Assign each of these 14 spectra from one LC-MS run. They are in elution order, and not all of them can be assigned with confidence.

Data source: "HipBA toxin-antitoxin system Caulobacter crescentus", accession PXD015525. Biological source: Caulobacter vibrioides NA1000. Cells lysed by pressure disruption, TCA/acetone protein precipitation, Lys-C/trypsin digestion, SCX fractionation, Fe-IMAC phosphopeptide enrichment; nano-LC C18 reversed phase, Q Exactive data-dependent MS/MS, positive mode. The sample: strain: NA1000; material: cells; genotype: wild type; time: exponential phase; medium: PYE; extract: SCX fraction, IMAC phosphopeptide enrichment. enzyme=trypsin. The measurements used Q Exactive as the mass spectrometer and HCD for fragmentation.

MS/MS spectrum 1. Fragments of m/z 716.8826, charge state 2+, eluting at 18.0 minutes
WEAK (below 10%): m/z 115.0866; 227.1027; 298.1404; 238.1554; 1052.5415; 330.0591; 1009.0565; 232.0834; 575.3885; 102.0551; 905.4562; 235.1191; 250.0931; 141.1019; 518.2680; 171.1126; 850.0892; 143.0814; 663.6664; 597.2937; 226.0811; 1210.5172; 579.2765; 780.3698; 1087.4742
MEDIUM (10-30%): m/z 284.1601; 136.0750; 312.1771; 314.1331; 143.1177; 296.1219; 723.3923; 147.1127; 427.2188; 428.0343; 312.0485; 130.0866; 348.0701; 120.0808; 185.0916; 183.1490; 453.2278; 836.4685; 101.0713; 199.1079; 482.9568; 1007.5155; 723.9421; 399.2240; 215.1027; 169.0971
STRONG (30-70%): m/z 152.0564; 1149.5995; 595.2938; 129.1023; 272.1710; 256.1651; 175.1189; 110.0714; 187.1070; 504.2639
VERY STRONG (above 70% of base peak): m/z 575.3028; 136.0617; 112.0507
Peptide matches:
1) (+27.99)-VGVPSEIKPGEHR | fairly confident
Ions assigned:
  175.1189 y1
  312.1771 y2
  595.2938 y5
  723.3923 y6
  836.4685 y7
  1052.5415 y9
  1149.5995 y10
  575.3028 y10 2+
  185.0916 b2
  284.1601 b3
  518.2680 y9-NH3 2+
  579.2765 b6-H2O
  256.1651 a3
  296.1219 internal PSE-H2O
  314.1331 internal PSE
  427.2188 internal PSEI
  102.0551 immonium E
  110.0714 immonium H

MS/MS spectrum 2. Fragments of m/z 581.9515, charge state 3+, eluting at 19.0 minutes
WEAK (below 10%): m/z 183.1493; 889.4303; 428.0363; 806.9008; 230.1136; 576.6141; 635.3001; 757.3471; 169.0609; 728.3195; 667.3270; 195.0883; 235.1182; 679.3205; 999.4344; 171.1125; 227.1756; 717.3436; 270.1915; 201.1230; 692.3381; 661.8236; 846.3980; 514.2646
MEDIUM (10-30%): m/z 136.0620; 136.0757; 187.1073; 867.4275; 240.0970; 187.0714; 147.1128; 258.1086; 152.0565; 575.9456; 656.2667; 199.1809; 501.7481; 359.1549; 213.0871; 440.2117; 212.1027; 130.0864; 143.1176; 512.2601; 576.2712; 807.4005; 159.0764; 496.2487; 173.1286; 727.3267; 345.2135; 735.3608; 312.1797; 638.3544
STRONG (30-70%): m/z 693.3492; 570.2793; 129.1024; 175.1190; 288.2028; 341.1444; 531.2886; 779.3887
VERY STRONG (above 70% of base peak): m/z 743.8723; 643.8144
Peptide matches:
1) (+27.99)-ASATVFHREADNEIR | fairly confident
Ions assigned:
  175.1190 y1
  288.2028 y2
  531.2886 y4
  717.3436 y6
  846.3980 y7
  501.7481 y8 2+
  570.2793 y9 2+
  643.8144 y10 2+
  693.3492 y11 2+
  743.8723 y12 2+
  496.2487 y12 3+
  779.3887 y13 2+
  187.0714 b2
  258.1086 b3
  359.1549 b4
  270.1915 y2-H2O
  514.2646 y4-NH3
  635.3001 y10-NH3 2+
  735.3608 y12-NH3 2+
  169.0609 b2-H2O
  240.0970 b3-H2O
  341.1444 b4-H2O
  440.2117 b5-H2O
  159.0764 a2
  230.1136 a3
  575.9456 prec-H2O 3+
  576.2712 prec-NH3 3+
  173.1286 internal TV-CO
  201.1230 internal TV

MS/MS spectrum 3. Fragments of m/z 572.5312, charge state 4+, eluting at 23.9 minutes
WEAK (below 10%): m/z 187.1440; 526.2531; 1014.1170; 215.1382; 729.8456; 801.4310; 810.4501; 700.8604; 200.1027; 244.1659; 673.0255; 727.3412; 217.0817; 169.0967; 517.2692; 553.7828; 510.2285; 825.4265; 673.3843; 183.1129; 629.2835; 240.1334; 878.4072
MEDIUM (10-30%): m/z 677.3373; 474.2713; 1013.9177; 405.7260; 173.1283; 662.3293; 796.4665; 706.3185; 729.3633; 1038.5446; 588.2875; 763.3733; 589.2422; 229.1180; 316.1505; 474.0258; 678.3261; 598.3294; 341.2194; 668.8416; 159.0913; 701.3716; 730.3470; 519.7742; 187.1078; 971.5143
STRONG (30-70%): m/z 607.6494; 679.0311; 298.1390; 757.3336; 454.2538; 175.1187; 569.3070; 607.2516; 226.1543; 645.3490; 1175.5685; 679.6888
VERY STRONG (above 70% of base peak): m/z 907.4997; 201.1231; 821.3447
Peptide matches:
1) ERM(+15.99)SSVDIDTVMPHDLINAK | fairly confident
Ions assigned:
  673.3843 y6
  810.4501 y7
  405.7260 y7 2+
  907.4997 y8
  454.2538 y8 2+
  1038.5446 y9
  519.7742 y9 2+
  569.3070 y10 2+
  677.3373 y12 2+
  607.2516 b5
  706.3185 b6
  821.3447 b7
  201.1231 y2-NH3
  589.2422 b5-H2O
  678.3261 a6
  298.1390 internal DTV-H2O
  316.1505 internal DTV
  341.2194 internal LIN

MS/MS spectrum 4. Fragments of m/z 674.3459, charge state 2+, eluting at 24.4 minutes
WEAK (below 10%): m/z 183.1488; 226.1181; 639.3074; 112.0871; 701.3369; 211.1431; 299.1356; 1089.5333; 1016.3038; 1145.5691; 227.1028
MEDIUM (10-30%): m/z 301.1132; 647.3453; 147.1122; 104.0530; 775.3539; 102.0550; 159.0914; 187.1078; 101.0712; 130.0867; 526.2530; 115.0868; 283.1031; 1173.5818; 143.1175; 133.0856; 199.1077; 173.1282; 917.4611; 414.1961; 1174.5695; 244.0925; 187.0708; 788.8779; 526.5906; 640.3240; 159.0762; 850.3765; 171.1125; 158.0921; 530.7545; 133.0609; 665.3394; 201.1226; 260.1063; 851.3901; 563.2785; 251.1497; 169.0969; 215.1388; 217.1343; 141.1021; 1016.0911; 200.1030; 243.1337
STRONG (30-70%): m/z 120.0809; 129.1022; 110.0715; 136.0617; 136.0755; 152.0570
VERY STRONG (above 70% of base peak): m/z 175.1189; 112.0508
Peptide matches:
1) (+27.99)-SGQLMRPVFER | doubtful
Ions assigned:
  175.1189 y1
  647.3453 y5
  301.1132 b3
  414.1961 b4
  701.3369 b6
  1173.5818 b10
  158.0921 y1-NH3
  917.4611 y7-NH3
  283.1031 b3-H2O
  1145.5691 a10
  665.3394 prec-H2O 2+
  101.0712 immonium Q
  102.0550 immonium E
  104.0530 immonium M
  112.0871 immonium R-NH3
  120.0809 immonium F

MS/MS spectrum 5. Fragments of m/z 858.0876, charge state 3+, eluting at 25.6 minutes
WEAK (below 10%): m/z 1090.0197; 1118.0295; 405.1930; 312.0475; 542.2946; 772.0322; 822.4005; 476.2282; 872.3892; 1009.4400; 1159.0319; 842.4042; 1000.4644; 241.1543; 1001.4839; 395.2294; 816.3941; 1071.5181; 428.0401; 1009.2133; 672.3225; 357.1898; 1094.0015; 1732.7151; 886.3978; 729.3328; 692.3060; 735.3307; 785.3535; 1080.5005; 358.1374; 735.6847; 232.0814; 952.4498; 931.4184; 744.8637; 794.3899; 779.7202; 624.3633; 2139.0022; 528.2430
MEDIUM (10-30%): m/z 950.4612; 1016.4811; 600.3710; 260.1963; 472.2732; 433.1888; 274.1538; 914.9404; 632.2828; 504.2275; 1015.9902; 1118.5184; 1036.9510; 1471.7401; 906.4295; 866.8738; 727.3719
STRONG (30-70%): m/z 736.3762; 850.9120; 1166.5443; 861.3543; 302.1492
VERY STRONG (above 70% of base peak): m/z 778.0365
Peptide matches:
1) (+27.99)-VIPGFMAQGGDPSGTGRGGSDKPDLK | doubtful
Ions assigned:
  260.1963 y2
  472.2732 y4
  600.3710 y5
  1471.7401 y15
  736.3762 y15 2+
  822.4005 y17 2+
  850.9120 y18 2+
  914.9404 y19 2+
  950.4612 y20 2+
  1015.9902 y21 2+
  1118.0295 y23 2+
  1166.5443 y24 2+
  778.0365 y24 3+
  241.1543 b2
  395.2294 b4
  542.2946 b5
  727.3719 y15-H2O 2+
  842.4042 y18-NH3 2+
  906.4295 y19-NH3 2+
  1080.5005 y22-H2O 2+
  302.1492 internal PGF
  358.1374 internal QGGD
  433.1888 internal PGFM
  504.2275 internal PGFMA
  632.2828 internal PGFMAQ

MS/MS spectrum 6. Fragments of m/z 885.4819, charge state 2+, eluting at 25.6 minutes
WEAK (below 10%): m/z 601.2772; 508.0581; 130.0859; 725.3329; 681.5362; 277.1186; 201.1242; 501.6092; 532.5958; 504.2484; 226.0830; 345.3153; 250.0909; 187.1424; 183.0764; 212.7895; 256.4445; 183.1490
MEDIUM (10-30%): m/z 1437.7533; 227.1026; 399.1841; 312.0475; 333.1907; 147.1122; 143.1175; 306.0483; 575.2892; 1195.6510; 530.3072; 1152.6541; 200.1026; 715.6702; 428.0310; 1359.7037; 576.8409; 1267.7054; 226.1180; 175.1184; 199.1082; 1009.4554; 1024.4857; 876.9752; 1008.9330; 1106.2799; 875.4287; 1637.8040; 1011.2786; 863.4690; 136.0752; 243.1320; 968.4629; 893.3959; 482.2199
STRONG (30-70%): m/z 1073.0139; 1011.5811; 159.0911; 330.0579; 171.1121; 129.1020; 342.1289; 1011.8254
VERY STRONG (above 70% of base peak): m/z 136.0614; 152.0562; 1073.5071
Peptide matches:
1) (+27.99)-TLSSTTPRPLIAGNWK | tentative
Ions assigned:
  147.1122 y1
  333.1907 y2
  504.2484 y4
  575.2892 y5
  243.1320 b2
  1195.6510 b11
  1437.7533 b14
  129.1020 y1-H2O
  130.0859 y1-NH3
  399.1841 b4-H2O
  601.2772 b6-H2O
  876.9752 prec-NH3 2+
  159.0911 immonium W

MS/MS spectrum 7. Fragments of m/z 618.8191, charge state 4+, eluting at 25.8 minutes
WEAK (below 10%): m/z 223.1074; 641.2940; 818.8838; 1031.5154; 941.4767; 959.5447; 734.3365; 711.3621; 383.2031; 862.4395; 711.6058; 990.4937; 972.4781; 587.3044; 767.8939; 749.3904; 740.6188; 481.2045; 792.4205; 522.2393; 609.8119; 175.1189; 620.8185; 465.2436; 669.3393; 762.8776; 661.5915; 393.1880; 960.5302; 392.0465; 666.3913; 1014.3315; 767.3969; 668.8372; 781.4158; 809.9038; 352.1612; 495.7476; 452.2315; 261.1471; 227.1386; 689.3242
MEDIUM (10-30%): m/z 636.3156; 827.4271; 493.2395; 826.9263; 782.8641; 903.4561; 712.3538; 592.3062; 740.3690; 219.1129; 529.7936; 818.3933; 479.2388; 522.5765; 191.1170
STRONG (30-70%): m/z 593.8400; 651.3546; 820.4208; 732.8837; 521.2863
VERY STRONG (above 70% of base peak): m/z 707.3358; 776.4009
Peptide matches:
1) (+27.99)-VVEHVDITSYDARPIIDSMRK | leaning
Ions assigned:
  521.2863 y4
  261.1471 y4 2+
  636.3156 y5
  749.3904 y6
  959.5447 y8
  593.8400 y10 2+
  651.3546 y11 2+
  732.8837 y12 2+
  776.4009 y13 2+
  826.9263 y14 2+
  227.1386 b2
  493.2395 b4
  592.3062 b5
  707.3358 b6
  820.4208 b7
  862.4395 b15 2+
  767.3969 y13-H2O 2+
  767.8939 y13-NH3 2+
  689.3242 b6-H2O
  903.4561 b8-H2O
  452.2315 b8-H2O 2+
  990.4937 b9-H2O
  495.7476 b9-H2O 2+
  465.2436 a4
  792.4205 a7
  352.1612 internal HVD
  481.2045 internal EHVD
  827.4271 y14 2+ M+1

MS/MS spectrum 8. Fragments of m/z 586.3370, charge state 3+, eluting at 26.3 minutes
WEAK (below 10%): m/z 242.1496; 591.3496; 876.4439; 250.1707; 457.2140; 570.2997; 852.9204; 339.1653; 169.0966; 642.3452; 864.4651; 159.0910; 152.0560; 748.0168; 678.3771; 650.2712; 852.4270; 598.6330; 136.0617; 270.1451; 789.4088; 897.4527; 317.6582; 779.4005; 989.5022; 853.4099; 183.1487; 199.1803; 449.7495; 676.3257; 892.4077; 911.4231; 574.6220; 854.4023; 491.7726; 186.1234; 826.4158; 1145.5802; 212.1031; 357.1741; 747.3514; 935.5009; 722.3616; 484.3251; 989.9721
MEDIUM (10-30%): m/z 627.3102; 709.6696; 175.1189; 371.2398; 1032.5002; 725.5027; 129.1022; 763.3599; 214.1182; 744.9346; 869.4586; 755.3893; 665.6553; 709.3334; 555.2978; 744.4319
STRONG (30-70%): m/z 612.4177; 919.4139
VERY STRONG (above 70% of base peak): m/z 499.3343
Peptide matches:
1) (+27.99)-AGISFGKDDIIIPVRK | doubtful
Ions assigned:
  499.3343 y4
  250.1707 y4 2+
  612.4177 y5
  725.5027 y6
  744.4319 y13 2+
  270.1451 b3
  357.1741 b4
  919.4139 b9
  1032.5002 b10
  1145.5802 b11
  129.1022 y1-H2O
  339.1653 b4-H2O
  242.1496 a3
  744.9346 y13 2+ M+1

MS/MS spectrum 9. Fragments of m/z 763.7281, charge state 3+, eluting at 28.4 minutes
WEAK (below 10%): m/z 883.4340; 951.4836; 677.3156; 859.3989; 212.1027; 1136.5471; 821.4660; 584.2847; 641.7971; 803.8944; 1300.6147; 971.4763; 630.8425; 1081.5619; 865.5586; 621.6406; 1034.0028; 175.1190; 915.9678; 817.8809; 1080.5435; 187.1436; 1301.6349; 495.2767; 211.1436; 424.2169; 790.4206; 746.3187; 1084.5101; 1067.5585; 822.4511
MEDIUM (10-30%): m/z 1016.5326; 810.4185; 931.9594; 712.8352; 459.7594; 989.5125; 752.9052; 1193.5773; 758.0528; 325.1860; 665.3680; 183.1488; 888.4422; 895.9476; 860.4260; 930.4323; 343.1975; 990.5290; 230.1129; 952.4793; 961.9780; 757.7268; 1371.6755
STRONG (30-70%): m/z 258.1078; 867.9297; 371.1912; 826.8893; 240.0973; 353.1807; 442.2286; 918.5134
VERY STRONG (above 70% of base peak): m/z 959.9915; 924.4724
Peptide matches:
1) (+27.99)-QTLALDDMLRDAPGVYAQRK | fairly confident
Ions assigned:
  665.3680 y5
  821.4660 y7
  918.5134 y8
  459.7594 y8 2+
  495.2767 y9 2+
  630.8425 y11 2+
  752.9052 y13 2+
  810.4185 y14 2+
  867.9297 y15 2+
  924.4724 y16 2+
  959.9915 y17 2+
  1016.5326 y18 2+
  258.1078 b2
  371.1912 b3
  442.2286 b4
  1300.6147 b11
  915.9678 y16-NH3 2+
  951.4836 y17-NH3 2+
  240.0973 b2-H2O
  353.1807 b3-H2O
  424.2169 b4-H2O
  803.8944 b15-H2O 2+
  230.1129 a2
  343.1975 a3
  757.7268 prec-H2O 3+
  758.0528 prec-NH3 3+
  325.1860 internal APGV

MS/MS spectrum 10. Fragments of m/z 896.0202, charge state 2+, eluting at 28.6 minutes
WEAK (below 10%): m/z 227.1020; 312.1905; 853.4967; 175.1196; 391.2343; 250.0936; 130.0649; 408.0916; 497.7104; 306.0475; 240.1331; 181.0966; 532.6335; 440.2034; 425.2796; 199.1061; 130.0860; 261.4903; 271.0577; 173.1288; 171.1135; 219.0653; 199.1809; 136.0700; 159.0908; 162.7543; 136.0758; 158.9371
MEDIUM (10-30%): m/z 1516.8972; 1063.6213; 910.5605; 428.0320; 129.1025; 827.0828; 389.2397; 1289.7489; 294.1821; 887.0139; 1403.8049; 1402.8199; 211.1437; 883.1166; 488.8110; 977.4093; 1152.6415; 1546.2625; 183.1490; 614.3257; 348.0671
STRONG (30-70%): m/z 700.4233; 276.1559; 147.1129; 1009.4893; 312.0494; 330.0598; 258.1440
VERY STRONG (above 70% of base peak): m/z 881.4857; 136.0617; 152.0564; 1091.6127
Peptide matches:
1) (+27.99)-TGATVRGPIPLPTLIEK | doubtful
Ions assigned:
  147.1129 y1
  276.1559 y2
  389.2397 y3
  700.4233 y6
  910.5605 y8
  614.3257 b6
  881.4857 b9
  1091.6127 b11
  129.1025 y1-H2O
  130.0860 y1-NH3
  258.1440 y2-H2O
  1516.8972 y14-NH3
  1063.6213 a11
  887.0139 prec-H2O 2+
  294.1821 internal LPT-H2O
  312.1905 internal LPT

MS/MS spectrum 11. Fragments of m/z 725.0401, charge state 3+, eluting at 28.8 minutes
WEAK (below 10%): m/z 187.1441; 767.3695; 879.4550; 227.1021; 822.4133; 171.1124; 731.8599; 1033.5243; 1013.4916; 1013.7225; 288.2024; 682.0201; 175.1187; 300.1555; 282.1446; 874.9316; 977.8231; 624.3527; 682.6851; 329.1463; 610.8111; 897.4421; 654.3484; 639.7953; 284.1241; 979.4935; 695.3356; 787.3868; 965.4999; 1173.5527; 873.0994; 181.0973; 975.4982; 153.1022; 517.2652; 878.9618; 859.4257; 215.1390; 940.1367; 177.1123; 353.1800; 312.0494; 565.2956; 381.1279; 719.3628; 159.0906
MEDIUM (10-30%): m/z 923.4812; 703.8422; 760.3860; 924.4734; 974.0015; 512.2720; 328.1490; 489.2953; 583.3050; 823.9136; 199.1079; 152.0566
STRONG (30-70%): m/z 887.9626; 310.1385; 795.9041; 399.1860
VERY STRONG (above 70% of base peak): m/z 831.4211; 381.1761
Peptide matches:
1) (+27.99)-TPTAIAAIGEYAREPDRWK | fairly confident
Ions assigned:
  489.2953 y3
  610.8111 y9 2+
  703.8422 y11 2+
  760.3860 y12 2+
  795.9041 y13 2+
  831.4211 y14 2+
  887.9626 y15 2+
  923.4812 y16 2+
  974.0015 y17 2+
  682.0201 y18 3+
  227.1021 b2
  328.1490 b3
  399.1860 b4
  512.2720 b5
  583.3050 b6
  654.3484 b7
  695.3356 y11-NH3 2+
  787.3868 y13-NH3 2+
  822.4133 y14-H2O 2+
  878.9618 y15-H2O 2+
  879.4550 y15-NH3 2+
  965.4999 y17-NH3 2+
  310.1385 b3-H2O
  381.1761 b4-H2O
  565.2956 b6-H2O
  199.1079 a2
  300.1555 a3
  719.3628 prec-NH3 3+
  171.1124 internal IG
  159.0906 immonium W

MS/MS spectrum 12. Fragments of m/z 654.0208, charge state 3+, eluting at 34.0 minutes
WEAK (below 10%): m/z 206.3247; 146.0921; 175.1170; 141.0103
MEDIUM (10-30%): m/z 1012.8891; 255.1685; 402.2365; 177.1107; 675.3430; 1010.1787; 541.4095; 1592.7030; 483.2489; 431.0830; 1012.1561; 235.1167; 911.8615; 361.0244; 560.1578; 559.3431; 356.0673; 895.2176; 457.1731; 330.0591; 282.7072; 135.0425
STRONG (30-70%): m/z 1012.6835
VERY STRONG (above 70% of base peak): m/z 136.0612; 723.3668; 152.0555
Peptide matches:
1) (+27.99)-LLFLPHDTADHIIEGLK | doubtful
Ions assigned:
  559.3431 y5
  723.3668 y13 2+
  255.1685 b2
  402.2365 b3
  483.2489 b8 2+

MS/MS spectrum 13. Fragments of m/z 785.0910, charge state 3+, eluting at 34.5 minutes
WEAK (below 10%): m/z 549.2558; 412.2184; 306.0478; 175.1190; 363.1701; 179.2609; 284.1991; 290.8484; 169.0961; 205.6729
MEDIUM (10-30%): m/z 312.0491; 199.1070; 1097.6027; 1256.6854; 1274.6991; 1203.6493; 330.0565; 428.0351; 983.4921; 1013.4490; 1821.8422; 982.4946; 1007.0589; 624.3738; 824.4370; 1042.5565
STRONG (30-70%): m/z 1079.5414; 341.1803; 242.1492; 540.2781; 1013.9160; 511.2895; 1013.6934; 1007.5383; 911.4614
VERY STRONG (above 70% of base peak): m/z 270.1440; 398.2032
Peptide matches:
1) (+27.99)-LGAAGLLIVHETAPASYGWATVK | fairly confident
Ions assigned:
  824.4370 y7
  911.4614 y8
  982.4946 y9
  1079.5414 y10
  540.2781 y10 2+
  1042.5565 y20 2+
  199.1070 b2
  270.1440 b3
  341.1803 b4
  398.2032 b5
  511.2895 b6
  624.3738 b7
  1203.6493 b12
  1274.6991 b13
  1256.6854 b13-H2O
  242.1492 a3
  169.0961 internal AP
  983.4921 y9 M+1

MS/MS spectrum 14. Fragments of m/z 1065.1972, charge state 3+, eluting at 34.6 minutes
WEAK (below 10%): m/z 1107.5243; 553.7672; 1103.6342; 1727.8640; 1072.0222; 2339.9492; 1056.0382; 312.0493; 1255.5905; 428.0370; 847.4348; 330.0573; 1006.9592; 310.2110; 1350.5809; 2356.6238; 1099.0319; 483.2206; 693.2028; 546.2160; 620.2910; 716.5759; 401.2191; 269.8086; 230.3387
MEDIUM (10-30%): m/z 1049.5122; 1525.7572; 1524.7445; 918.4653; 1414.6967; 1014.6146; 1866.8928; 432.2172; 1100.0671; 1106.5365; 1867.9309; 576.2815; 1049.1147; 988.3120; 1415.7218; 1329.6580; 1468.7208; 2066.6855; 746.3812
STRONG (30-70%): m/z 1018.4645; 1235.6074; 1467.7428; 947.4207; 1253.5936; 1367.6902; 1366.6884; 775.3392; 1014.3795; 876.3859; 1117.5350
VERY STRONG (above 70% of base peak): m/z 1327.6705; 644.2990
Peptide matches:
1) (+27.99)-RLYDGLTAMGFLTGPSASPIVAATMPDQER | tentative
Ions assigned:
  432.2172 y3
  644.2990 y5
  775.3392 y6
  876.3859 y7
  947.4207 y8
  1018.4645 y9
  1117.5350 y10
  1327.6705 y12
  1414.6967 y13
  576.2815 b4
  746.3812 b6
  847.4348 b7
  918.4653 b8
  1049.5122 b9
  1106.5365 b10
  553.7672 b10 2+
  1253.5936 b11
  1366.6884 b12
  1467.7428 b13
  1524.7445 b14
  1866.8928 b18
  1468.7208 y14-NH3
  1235.6074 b11-H2O
  310.2110 internal PIV
  1367.6902 b12 M+1
  1525.7572 b14 M+1